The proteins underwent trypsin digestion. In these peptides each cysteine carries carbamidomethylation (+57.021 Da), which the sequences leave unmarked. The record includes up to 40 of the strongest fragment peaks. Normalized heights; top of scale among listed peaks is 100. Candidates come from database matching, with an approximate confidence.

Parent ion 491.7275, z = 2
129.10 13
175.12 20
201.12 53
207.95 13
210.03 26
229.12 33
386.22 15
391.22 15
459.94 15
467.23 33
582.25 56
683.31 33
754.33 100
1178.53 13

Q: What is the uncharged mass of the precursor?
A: 981.440 Da, from (m/z − 1.00728) × 2.

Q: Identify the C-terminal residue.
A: Residue: arginine (R).

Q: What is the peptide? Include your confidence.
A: DLATDYER (0.99)

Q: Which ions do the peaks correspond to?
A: y1 (175.12) | y3 (467.23) | y4 (582.25) | y6 (754.33) | a2 (201.12)